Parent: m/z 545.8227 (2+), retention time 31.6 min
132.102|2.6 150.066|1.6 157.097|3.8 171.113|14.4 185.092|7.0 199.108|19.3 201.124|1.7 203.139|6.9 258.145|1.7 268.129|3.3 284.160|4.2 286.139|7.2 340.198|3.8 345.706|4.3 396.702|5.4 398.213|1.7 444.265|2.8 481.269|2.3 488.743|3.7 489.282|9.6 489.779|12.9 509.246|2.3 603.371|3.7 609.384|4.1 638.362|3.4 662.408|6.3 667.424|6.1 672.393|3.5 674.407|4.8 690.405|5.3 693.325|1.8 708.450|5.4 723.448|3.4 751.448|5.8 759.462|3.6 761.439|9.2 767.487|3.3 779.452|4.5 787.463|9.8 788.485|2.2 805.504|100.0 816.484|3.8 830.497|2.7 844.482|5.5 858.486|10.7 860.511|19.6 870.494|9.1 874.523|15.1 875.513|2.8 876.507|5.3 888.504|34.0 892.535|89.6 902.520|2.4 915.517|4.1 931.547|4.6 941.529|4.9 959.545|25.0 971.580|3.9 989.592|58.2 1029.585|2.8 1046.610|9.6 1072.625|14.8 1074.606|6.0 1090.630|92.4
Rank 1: TPSPVRLHAL 0.99
Modifications: none; Elemental formula: C49H83N15O13; Monoisotopic mass: 1089.6295 Da; Error: +1.3 ppm; Matched intensity: 77%; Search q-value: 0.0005; Neutral mass: 1089.631 Da; Residues whose order the peaks leave open: none
Matched peaks: 132.102 = y1+ | 157.097 = int(PS-CO) | 171.113 = a2+ | 185.092 = int(PS) | 199.108 = b2+ | 203.139 = y2+ | 258.145 = a3+ | 268.129 = b3-H2O+ | 284.160 = int(SPV) | 286.139 = b3+ | 340.198 = y3+ | 603.371 = int(PVRLH) | 609.384 = y5+ | 638.362 = b6+ | 674.407 = int(PVRLHA) | 708.450 = y6+ | 723.448 = a7+ | 751.448 = b7+ | 788.485 = y7-NH3+ | 805.504 = y7+ | 860.511 = a8+ | 870.494 = b8-H2O+ | 874.523 = y8-H2O+ | 875.513 = y8-NH3+ | 888.504 = b8+ | 892.535 = y8+ | 931.547 = a9+ | 941.529 = b9-H2O+ | 959.545 = b9+ | 971.580 = y9-H2O+ | 989.592 = y9+ | 1090.630 = prec+

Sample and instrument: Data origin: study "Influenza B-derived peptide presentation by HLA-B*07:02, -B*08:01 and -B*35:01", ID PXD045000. The sample was obtained from Homo sapiens. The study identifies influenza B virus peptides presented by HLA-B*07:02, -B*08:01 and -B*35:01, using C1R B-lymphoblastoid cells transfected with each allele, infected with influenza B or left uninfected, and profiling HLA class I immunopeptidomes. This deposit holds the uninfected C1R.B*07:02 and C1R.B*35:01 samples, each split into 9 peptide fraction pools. The sample: strain: C1R.B*07:02; material: B-lymphoblastoid cells; genotype: transfected with HLA-B*07:02; treatment: uninfected; extract: HLA class I peptides immunopurified with W6/32 antibody; fraction: pool 7. The samples were not digested with a protease. Instrument | Q Exactive.